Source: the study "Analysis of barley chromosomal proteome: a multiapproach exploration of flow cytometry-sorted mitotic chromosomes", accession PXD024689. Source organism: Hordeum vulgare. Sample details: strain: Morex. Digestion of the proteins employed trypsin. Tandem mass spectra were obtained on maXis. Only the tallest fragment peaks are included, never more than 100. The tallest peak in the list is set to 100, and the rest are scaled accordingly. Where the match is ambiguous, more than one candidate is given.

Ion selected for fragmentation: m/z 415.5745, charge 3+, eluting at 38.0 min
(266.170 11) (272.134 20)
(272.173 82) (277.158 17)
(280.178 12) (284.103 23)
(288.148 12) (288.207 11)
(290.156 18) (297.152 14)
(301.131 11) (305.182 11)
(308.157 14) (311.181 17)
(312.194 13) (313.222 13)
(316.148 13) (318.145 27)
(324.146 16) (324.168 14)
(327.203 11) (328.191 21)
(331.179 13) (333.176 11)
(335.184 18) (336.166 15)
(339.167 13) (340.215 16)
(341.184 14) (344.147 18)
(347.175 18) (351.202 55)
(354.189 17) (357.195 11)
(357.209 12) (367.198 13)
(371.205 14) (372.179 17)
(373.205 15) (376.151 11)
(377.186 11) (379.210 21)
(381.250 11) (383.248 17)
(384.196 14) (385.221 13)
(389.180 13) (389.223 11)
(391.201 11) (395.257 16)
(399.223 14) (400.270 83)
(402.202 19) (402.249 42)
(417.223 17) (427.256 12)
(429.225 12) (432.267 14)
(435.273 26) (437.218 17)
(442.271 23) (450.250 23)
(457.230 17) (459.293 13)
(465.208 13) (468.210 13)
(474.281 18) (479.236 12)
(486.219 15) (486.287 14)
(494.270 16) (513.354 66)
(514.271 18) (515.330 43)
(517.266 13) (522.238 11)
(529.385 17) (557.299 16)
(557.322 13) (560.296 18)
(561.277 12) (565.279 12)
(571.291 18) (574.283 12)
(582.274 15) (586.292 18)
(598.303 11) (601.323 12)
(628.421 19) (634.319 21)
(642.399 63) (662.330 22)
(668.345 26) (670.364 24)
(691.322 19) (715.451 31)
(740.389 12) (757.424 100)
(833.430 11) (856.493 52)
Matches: {"FGALVDELKPR": "secure, 99%"}
Modifications: none
Calculated mass: 1243.6925 Da
Explained intensity: 28%
Backbone bonds with an ion: 6 of 10
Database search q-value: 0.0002
Protein's organism: Hordeum vulgare
Precursor neutral mass: 1243.702 Da
Peak labels:
272.173 → y2
400.270 → y3
513.354 → y4
642.399 → y5
757.424 → y6
856.493 → y7
389.223 → b4
740.389 → y6-NH3
371.205 → b4-H2O
328.191 → internal LVD
344.147 → internal VDE
399.223 → internal ALVD
457.230 → internal LVDE